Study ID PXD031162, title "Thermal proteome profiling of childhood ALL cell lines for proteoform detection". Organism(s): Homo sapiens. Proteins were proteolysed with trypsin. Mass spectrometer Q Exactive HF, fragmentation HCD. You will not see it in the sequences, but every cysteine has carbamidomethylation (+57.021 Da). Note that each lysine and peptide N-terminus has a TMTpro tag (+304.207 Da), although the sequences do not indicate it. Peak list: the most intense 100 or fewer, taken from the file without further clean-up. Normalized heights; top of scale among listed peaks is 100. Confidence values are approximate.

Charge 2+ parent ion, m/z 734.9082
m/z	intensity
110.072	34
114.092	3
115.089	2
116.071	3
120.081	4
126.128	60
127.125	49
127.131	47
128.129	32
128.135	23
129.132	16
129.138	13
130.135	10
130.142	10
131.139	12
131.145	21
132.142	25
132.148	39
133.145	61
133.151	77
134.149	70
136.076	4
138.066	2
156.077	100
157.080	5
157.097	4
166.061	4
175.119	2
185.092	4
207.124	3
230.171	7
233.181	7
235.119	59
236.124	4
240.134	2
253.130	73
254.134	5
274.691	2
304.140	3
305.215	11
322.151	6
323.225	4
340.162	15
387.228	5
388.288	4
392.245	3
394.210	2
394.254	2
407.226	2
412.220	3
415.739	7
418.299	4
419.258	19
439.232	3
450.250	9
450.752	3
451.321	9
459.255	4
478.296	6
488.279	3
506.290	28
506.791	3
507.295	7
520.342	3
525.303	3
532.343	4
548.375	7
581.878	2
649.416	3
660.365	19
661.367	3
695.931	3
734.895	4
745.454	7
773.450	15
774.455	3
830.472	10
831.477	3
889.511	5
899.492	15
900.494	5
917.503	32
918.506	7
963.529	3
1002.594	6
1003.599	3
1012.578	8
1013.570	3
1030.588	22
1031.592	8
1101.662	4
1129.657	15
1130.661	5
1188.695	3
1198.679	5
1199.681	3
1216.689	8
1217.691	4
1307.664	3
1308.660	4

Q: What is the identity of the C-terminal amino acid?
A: H = histidine.

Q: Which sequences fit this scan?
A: NSPGLGSLVSPH [very strong, 99%]

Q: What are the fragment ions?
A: 156.077 y1, 253.130 y2, 340.162 y3, 439.232 y4, 963.529 y10, 419.258 b1, 506.290 b2, 660.365 b4, 773.450 b5, 830.472 b6, 917.503 b7, 1030.588 b8, 1129.657 b9, 1216.689 b10, 138.066 y1-H2O, 235.119 y2-H2O, 322.151 y3-H2O, 488.279 b2-H2O, 899.492 b7-H2O, 1012.578 b8-H2O, 1198.679 b10-H2O, 478.296 a2, 745.454 a5, 889.511 a7, 1002.594 a8, 1101.662 a9, 1188.695 a10, 157.097 int(SP-CO), 185.092 int(SP), 412.220 int(PGLGS), 525.303 int(PGLGSL), 110.072 Imm-H, 305.215 intact tag, 126.128 tag reporter, 127.125 tag reporter, 127.131 tag reporter, 128.129 tag reporter, 128.135 tag reporter, 129.132 tag reporter, 129.138 tag reporter, 130.135 tag reporter, 130.142 tag reporter, 131.139 tag reporter, 131.145 tag reporter, 132.142 tag reporter, 132.148 tag reporter, 133.145 tag reporter, 133.151 tag reporter, 134.149 tag reporter, 157.080 y1 M+1, 236.124 y2-H2O M+1, 254.134 y2 M+1, 507.295 b2 M+1, 661.367 b4 M+1, 774.455 b5 M+1, 831.477 b6 M+1, 900.494 b7-H2O M+1, 918.506 b7 M+1, 1003.599 a8 M+1, 1031.592 b8 M+1, 1130.661 b9 M+1, 1199.681 b10-H2O M+1, 1217.691 b10 M+1

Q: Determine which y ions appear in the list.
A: y1, y2, y3, y4 and y10.

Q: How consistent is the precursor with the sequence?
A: Expected m/z 734.9076; deviation +0.8 ppm.